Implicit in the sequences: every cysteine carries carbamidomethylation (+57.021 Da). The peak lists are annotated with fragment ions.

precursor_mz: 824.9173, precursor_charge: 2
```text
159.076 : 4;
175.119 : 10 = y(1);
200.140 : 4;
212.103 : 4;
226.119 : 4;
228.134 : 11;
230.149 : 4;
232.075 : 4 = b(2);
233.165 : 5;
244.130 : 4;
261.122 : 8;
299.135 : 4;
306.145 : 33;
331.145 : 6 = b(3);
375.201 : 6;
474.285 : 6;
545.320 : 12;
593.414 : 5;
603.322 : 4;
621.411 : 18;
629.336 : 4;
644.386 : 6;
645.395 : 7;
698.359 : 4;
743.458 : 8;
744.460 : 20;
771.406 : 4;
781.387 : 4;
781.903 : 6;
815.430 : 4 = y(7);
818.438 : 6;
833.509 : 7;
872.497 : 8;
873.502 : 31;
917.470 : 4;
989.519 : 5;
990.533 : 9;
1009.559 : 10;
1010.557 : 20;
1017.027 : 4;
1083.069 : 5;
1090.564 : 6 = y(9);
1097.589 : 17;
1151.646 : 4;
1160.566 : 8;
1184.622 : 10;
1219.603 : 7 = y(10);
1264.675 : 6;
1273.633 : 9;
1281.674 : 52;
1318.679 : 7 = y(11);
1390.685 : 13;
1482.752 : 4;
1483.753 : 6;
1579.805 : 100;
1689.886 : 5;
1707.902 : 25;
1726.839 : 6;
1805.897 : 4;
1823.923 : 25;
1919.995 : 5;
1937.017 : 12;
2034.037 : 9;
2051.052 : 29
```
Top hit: CAVVEQFLQAEQAR
Estimated probability: 55%
Lower-ranked matches: n/a

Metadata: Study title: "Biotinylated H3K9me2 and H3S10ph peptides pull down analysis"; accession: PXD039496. Derived from Mus musculus. Conditions of this sample: strain: EGFP-SSC cell line; material: spermatogonial stem cell lysate; treatment: H3S10ph peptide bait; time: 48 h differentiation co-culture; extract: biotin-streptavidin peptide pull-down, on-bead digest. The sample was digested using trypsin. Data acquired on Orbitrap Fusion Lumos. Where isotope peaks gave a fragment's charge, it was converted to its singly charged m/z.